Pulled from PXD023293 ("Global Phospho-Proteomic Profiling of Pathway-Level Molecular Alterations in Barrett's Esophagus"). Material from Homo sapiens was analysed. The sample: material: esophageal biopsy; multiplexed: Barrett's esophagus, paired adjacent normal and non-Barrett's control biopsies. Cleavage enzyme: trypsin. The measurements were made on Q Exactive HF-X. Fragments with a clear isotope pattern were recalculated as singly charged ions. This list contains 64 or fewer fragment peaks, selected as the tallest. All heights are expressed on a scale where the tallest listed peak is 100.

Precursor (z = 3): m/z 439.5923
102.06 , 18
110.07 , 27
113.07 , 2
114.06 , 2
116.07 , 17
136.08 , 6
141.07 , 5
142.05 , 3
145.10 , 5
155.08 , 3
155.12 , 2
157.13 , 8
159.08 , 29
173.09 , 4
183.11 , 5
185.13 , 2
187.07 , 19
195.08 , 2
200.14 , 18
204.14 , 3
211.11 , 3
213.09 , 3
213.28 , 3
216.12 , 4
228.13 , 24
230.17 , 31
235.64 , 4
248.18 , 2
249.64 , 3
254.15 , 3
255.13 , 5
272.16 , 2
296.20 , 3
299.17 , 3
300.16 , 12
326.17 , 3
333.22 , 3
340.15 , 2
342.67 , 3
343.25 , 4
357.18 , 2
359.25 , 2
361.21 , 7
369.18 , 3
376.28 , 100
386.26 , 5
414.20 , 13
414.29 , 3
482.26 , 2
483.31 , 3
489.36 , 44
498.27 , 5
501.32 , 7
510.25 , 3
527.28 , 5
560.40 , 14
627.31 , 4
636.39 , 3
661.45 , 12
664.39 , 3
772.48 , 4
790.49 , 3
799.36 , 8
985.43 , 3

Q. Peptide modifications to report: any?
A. Yes, record a TMT 6/10/11-plex tag on K10.

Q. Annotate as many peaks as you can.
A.
- 376.28: y1 +K[TMT6plex]
- 489.36: y2 +I
- 560.40: y3 +A
- 661.45: y4 +T
- 790.49: y5 +E
- 187.07: b2 +DA
- 300.16: b3 +L
- 414.20: b4 +N
- 527.28: b5 +I
- 359.25: y1-17
- 772.48: y5-18
- 510.25: b5-17
- 159.08: a2
- 272.16: a3
- 145.10: int TA-28
- 155.08: int TA-18
- 157.13: int AL-28
- 173.09: int TA
- 185.13: int AL
- 200.14: int LN-28
- 228.13: int LN
- 299.17: int ALN
- 357.18: int NIE
- 102.06: Imm-E
- 230.17: intact tag

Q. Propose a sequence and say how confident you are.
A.
- DALNIETAIK[TMT6plex] [very strong]

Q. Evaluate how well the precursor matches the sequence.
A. The calculated value is m/z 439.5923, and the resulting error is 0.0 ppm.